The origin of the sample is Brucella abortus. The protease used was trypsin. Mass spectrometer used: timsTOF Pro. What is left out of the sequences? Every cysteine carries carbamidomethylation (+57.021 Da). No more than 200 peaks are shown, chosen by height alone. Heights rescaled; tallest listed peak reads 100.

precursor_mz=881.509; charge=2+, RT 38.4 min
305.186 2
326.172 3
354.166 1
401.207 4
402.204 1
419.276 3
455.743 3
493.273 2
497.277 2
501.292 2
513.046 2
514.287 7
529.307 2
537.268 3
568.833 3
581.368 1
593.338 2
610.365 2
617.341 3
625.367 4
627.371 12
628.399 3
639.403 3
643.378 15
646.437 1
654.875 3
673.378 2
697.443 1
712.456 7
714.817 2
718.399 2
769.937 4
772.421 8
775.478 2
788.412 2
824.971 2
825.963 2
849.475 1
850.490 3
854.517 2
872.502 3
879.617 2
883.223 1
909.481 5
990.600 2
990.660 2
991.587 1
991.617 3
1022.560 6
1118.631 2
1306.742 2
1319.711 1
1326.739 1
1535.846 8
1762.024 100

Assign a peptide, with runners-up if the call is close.
IITEGLLIHEPQLSAK
ID confidence: 0.99

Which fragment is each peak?
y3 (305.186); b5 (514.287); y6-H2O (625.367); b6 (627.371); y6 (643.378); y7 (772.421); y15²⁺ (824.971); prec-H2O²⁺ (872.502); y8 (909.481); b9 (990.600); y9 (1022.560); y10-NH3 (1118.631); b12-H2O (1326.739); y14 (1535.846); prec (1762.024)

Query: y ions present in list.
y3, y6, y7, y8, y9, y14 and y15.

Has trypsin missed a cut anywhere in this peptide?
Count: 0.

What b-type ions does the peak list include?
b5, b6 and b9.